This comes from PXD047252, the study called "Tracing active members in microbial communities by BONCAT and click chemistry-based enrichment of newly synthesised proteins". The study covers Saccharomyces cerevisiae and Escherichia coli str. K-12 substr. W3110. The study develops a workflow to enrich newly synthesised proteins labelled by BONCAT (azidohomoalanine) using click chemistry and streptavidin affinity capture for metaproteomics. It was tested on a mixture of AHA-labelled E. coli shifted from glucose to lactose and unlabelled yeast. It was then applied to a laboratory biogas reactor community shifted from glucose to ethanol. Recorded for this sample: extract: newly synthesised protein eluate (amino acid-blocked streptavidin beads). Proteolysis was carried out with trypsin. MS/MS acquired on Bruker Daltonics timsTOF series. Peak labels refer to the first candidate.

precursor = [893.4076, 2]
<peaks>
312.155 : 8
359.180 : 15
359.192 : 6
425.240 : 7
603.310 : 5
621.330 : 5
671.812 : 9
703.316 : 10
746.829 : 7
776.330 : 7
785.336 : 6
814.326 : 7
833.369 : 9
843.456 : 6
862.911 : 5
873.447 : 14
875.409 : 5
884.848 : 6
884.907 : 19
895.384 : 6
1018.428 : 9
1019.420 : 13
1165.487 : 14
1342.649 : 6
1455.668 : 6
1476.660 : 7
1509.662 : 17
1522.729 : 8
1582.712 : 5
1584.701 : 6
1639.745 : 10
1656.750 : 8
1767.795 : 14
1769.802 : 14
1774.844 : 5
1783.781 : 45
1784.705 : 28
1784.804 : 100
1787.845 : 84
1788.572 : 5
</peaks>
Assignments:
y7: 703.316
y10 +GEE: 1018.428
y11 +F: 1165.487
y15: 1509.662
b6: 621.330
b14: 1582.712
b15 +G: 1639.745
y15-NH3++: 746.829
b6-H2O: 603.310
precursor-NH3++: 884.907
Interpretation: YLSTGVFGEEHFSQGAG
Match confidence: 90%
Close rivals: nothing close
Chemical formula: C80H112N20O27
Monoisotopic mass: 1784.8006 Da
Cleavages seen: 6 of 16
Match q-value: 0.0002
Observed mass: 1784.801 Da
Order not fixed by the main ion series: Y1-L2, S3-V6, G8-E10, H11-Q14, A16-G17